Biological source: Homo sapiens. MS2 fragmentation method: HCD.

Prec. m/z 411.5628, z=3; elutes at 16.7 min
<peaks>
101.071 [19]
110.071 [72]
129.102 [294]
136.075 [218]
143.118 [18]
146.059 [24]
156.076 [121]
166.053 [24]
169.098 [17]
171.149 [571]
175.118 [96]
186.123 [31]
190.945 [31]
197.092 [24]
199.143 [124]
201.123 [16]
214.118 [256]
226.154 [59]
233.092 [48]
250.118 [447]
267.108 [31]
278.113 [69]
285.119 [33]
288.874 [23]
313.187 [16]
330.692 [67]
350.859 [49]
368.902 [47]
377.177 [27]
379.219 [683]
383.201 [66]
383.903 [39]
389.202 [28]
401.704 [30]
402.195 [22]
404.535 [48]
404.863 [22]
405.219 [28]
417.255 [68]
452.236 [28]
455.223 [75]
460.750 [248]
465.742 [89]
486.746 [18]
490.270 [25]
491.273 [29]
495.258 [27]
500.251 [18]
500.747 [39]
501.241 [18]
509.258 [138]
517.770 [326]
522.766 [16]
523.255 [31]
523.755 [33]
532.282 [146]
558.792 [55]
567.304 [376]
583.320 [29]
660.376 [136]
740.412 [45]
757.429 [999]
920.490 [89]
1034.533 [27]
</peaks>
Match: VVNYPKDNKR - 99%
Calculated mass: 1231.6673 Da; Intensity explained: 78%; Precursor neutral mass: 1231.667 Da
Annotation: 136.075 (imm(Y)), 171.149 (a2), 175.118 (y1), 186.123 (int VN-CO), 199.143 (b2), 214.118 (int VN), 226.154 (int PK), 250.118 (int NY-CO), 278.113 (int NY), 313.187 (b3), 330.692 (y5^2), 377.177 (int VNY), 379.219 (y6^2), 417.255 (y3), 452.236 (y7-NH3^2), 455.223 (int PKDN), 460.750 (y7^2), 509.258 (y8-NH3^2), 517.770 (y8^2), 532.282 (y4), 558.792 (y9-NH3^2), 567.304 (y9^2), 583.320 (int PKDNK), 660.376 (y5), 757.429 (y6), 920.490 (y7), 1034.533 (y8)